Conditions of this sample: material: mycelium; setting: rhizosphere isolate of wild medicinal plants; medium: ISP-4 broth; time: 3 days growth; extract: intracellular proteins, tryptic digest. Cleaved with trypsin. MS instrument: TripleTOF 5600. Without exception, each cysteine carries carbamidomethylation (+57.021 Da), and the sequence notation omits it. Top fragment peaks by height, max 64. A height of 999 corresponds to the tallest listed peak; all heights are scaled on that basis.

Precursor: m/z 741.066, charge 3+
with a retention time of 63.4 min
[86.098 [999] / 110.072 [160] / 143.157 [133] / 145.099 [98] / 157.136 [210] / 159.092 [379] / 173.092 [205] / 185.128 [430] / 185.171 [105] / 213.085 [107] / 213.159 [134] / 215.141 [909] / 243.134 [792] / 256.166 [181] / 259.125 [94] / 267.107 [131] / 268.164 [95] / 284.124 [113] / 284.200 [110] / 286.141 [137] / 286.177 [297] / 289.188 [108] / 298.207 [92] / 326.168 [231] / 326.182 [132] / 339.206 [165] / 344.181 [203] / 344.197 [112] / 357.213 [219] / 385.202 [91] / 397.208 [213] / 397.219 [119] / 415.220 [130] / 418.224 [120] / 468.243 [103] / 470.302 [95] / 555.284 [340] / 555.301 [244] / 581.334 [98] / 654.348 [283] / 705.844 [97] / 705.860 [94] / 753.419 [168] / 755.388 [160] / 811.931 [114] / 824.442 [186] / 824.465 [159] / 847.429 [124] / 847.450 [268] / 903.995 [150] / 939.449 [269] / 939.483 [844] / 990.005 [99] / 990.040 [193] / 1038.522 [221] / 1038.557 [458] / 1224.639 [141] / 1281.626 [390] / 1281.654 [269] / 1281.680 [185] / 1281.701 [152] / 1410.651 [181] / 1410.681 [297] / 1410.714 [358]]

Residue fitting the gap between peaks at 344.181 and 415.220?
A difference of 71.039 is observed; it matches alanine (A), residue mass 71.037.

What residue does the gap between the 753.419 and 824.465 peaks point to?
Gap: 71.046 | Match: alanine (A) | Residue mass: 71.037

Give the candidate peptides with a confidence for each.
LETALALVEGWVDAVVHEAAK
P(correct): 99%
Alternatives: none

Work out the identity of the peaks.
86.098 is imm L/I, 215.141 is a2, 939.483 is y9, 243.134 is b2, 1038.557 is y10, 185.128 is AL internal, 159.092 is imm W, 1410.714 is y13, 555.284 is y5, 286.177 is TAL internal, 654.348 is y6, 1281.654 is y12, 847.450 is y16²⁺, 326.168 is b3-H2O, 357.213 is TALA internal, 397.208 is b4-H2O, 173.092 is TA internal, 344.181 is b3, 990.040 is y19²⁺, 256.166 is ALA internal, 753.419 is y7, 110.072 is imm H, 755.388 is y14²⁺, 824.465 is y8, 903.995 is y17²⁺, 1224.639 is y11, 286.141 is VEG internal, 213.159 is LV internal, 267.107 is HE internal, 415.220 is b4, 418.224 is y4, 811.931 is y15²⁺, 289.188 is y3, 145.099 is y3²⁺, 581.334 is b6-H2O, 268.164 is TAL-H2O internal, 705.860 is y13²⁺